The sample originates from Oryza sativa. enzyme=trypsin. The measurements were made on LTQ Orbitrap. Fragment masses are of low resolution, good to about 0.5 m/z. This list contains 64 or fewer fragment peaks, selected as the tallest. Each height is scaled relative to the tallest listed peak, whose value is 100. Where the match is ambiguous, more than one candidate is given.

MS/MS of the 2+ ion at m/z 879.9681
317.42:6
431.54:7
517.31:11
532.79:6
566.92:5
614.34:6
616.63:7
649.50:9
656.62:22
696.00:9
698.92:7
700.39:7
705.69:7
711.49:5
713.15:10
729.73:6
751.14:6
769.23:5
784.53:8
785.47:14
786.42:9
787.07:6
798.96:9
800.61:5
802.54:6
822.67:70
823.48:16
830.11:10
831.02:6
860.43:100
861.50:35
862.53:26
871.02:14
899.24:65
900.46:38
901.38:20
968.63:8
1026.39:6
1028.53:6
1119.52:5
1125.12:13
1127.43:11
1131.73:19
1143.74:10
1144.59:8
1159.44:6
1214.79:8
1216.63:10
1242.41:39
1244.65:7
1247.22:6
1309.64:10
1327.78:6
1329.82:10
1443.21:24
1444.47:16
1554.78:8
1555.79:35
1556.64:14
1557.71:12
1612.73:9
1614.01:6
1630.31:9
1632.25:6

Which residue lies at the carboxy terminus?
Lysine (K)

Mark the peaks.
m/z 860.43: y8
m/z 822.67: y16++
m/z 899.24: b9
m/z 1242.41: b12
m/z 1555.79: b15
m/z 861.50: y8 M+1
m/z 1131.73: y10
m/z 1556.64: b15 M+1
m/z 871.02: p-H2O++
m/z 517.31: y5
m/z 1329.82: b13
m/z 1143.74: b11
m/z 1612.73: b16
m/z 784.53: b8
m/z 1554.78: y15-H2O
m/z 1144.59: b11 M+1
m/z 616.63: y6
m/z 787.07: y15++
m/z 317.42: y3

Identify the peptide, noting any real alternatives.
DAVGGLDRDPFVSLLGK
Match probability: 99%
Other candidates: none close